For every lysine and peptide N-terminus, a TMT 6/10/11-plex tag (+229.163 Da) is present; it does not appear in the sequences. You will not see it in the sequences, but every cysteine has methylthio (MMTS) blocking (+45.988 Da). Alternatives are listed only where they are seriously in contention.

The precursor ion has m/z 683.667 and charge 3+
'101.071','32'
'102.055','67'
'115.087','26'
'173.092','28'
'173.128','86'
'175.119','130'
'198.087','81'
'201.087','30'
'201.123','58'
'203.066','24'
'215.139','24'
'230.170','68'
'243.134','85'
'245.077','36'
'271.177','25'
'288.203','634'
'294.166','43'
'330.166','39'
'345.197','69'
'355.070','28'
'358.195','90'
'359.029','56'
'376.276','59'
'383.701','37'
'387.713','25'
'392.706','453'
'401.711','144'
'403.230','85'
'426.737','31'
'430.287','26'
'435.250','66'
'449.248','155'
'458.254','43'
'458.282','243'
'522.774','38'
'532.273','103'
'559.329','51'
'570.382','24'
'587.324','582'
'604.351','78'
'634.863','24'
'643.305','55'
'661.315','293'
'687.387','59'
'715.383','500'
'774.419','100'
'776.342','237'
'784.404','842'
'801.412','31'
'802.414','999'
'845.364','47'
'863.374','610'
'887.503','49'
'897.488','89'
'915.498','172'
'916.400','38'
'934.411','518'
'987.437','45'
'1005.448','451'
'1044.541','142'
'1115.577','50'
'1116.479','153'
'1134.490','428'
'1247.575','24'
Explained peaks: 101.071 = Imm-Q, 102.055 = Imm-E, 173.092 = int(EA-CO), 173.128 = int(SI-CO), 175.119 = y1, 201.087 = int(EA), 201.123 = int(SI), 203.066 = int(SD), 215.139 = int(LQ[+0.9840]-CO), 230.170 = cleaved tag, 243.134 = int(LQ[+0.9840]), 245.077 = int(DE), 271.177 = y2-NH3, 288.203 = y2, 330.166 = int(SIE), 345.197 = b1, 403.230 = y3, 430.287 = a2, 458.282 = b2, 532.273 = y4, 559.329 = a3, 587.324 = b3, 643.305 = y5-H2O, 661.315 = y5, 687.387 = a4, 715.383 = b4, 774.419 = a5, 776.342 = y6, 784.404 = b5-H2O, 802.414 = b5, 845.364 = y7-H2O, 863.374 = y7, 887.503 = a6, 897.488 = b6-H2O, 915.498 = b6, 916.400 = y8-H2O, 934.411 = y8, 987.437 = y9-H2O, 1005.448 = y9, 1044.541 = b7, 1115.577 = b8, 1116.479 = y10-H2O, 1134.490 = y10, 1247.575 = y11
Likeliest peptide: DLQ[+0.9840]QSIEAASDEEDLR (prob. 99%)
Mods: deamidation on Q3
Theoretical neutral mass: 2047.9749 Da
Matched intensity: 85%
Protein: Protein kinase C and casein kinase II substrate protein 3 (Pacsin3, Q99JB8)
Protein positions: 267-282
Taxon: Mus musculus
Neutral mass: 2047.979 Da
Order not fixed by the main ion series: none

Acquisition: The specimen is from Mus musculus. Sample conditions: strain: C57BL/6J; material: quadriceps muscle; extract: TiO2 phosphopeptide enrichment (acetyl-lysine flow-through); sex: male; mixed groups: young, aged, aged + Corylin, pooled reference. The digestion used trypsin. Spectrometer: Orbitrap Fusion Lumos.